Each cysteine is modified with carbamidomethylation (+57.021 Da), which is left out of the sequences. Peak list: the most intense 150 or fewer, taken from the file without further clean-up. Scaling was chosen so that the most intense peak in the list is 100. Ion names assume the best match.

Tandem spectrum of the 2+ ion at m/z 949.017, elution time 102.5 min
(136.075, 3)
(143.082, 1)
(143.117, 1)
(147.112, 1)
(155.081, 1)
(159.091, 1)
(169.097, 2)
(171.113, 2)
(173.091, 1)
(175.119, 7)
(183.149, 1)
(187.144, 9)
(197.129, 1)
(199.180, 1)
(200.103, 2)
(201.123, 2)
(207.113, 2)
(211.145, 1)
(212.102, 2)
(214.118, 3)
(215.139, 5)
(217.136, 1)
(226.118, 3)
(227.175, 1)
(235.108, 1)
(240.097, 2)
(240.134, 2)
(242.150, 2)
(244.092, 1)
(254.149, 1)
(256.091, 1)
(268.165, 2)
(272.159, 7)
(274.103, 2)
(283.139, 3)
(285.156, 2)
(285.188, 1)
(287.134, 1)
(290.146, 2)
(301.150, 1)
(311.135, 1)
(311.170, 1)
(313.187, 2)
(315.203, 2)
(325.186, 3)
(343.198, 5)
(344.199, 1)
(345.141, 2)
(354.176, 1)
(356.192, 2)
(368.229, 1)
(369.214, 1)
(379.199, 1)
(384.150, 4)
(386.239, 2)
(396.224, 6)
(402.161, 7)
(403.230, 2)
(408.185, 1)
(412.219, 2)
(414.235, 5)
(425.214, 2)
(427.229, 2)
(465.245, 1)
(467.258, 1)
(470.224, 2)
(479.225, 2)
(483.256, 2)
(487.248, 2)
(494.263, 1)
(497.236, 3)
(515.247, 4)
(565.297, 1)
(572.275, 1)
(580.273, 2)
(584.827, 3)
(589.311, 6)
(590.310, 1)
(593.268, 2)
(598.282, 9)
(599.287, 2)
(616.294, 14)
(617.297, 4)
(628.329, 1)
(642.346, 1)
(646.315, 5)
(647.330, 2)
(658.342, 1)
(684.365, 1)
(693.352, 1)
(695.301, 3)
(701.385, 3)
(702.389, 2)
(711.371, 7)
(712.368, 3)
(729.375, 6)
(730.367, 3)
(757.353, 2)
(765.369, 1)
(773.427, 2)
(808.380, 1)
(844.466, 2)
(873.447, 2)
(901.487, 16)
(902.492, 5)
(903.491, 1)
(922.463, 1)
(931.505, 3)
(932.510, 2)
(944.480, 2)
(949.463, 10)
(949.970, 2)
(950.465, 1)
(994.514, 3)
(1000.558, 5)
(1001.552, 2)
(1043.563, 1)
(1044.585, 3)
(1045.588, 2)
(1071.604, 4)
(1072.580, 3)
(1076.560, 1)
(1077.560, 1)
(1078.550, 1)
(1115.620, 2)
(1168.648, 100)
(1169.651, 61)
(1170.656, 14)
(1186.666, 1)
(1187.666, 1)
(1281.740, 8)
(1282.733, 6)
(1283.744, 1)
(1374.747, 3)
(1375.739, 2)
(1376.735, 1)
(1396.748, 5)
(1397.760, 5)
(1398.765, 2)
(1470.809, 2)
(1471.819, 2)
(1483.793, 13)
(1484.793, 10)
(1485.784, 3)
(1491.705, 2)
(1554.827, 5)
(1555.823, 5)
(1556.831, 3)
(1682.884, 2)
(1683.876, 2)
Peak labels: 175.119 is y1 | 290.146 is y2 | 403.230 is y3 | 589.311 is y4 | 773.427 is y6 | 844.466 is y7 | 901.487 is y8 | 1000.558 is y9 | 1071.604 is y10 | 1168.648 is y11 | 584.827 is y11++ | 1281.740 is y12 | 1396.748 is y13 | 1483.793 is y14 | 1554.827 is y15 | 1682.884 is y17 | 215.139 is b2 | 272.159 is b3 | 343.198 is b4 | 414.235 is b5 | 616.294 is b7 | 729.375 is b8 | 197.129 is b2-H2O | 254.149 is b3-H2O | 325.186 is b4-H2O | 396.224 is b5-H2O | 483.256 is b6-H2O | 598.282 is b7-H2O | 711.371 is b8-H2O | 187.144 is a2 | 315.203 is a4 | 386.239 is a5 | 701.385 is a8 | 143.082 is int. AA | 143.117 is int. LG-CO | 169.097 is int. PA | 171.113 is int. LG | 183.149 is int. IP-CO | 200.103 is int. GAA | 211.145 is int. IP | 242.150 is int. LGA | 256.091 is int. ASD-H2O | 268.165 is int. PAV | 274.103 is int. ASD | 287.134 is int. GAAS | 313.187 is int. LGAA | 345.141 is int. AASD | 467.258 is int. PAVGAA | 159.091 is imm(W) | 344.199 is b4 13C | 590.310 is y4 13C | 599.287 is b7-H2O 13C | 617.297 is b7 13C | 702.389 is a8 13C | 712.368 is b8-H2O 13C | 902.492 is y8 13C | 903.491 is y8 13C2 | 1169.651 is y11 13C | 1170.656 is y11 13C2 | 1282.733 is y12 13C | 1283.744 is y12 13C2 | 1397.760 is y13 13C | 1398.765 is y13 13C2 | 1484.793 is y14 13C | 1485.784 is y14 13C2 | 1555.823 is y15 13C | 1556.831 is y15 13C2 | 1683.876 is y17 13C
Plausible peptides:
* TLGAASDIPAVGAAIWIDR [0.90]
PTMs: none
Chemical formula: C85H137N23O26
Matched intensity: 73%

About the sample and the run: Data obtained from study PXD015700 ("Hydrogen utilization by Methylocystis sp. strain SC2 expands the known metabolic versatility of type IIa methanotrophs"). The sample derives from Methylocystis hydrogenophila. Experimental condition: strain: SC2; material: cells. The digesting enzyme was trypsin. The instrument in this experiment was Q Exactive.